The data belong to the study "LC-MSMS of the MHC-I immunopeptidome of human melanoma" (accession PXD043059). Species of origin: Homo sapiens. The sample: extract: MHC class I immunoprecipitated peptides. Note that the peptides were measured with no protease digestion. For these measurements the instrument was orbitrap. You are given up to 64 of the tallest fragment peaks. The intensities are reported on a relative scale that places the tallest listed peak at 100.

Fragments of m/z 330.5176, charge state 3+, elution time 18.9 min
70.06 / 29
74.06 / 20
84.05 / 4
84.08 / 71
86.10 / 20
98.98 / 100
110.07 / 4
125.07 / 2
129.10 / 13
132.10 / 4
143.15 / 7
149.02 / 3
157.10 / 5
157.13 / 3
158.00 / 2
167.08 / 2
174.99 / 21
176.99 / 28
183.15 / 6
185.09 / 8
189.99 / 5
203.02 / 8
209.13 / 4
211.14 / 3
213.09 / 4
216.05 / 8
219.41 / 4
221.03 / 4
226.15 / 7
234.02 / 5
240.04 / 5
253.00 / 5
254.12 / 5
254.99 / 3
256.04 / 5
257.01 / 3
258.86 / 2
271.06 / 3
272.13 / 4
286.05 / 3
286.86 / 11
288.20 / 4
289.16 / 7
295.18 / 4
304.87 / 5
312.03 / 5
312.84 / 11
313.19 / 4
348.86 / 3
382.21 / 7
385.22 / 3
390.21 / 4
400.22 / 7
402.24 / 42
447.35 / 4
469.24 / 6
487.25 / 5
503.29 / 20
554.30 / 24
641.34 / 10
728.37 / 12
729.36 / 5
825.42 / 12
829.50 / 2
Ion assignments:
immonium K-NH3 84.08
y3 402.24
immonium P 70.06
y4 503.29
immonium L/I 86.10
immonium T 74.06
b4 400.22
b4-H2O 382.21
b2 226.15
b5-H2O 469.24
b5 487.25
b3++ 157.10
b3 313.19
y2 288.20
y1 132.10
b3-H2O 295.18
b2-NH3 209.13
y3-NH3 385.22
Likeliest peptide: KPSSSTNRL (firm)
PTMs: none | Calculated mass: 988.5302 Da | Precursor error: +0.8 ppm | Matched intensity: 40% | Backbone bonds with an ion: 7 of 8 | From protein: Ubiquitin carboxyl-terminal hydrolase 54 (USP54, Q70EL1) | Position in protein: 497-505 | Protein's organism: Homo sapiens | Observed mass: 988.531 Da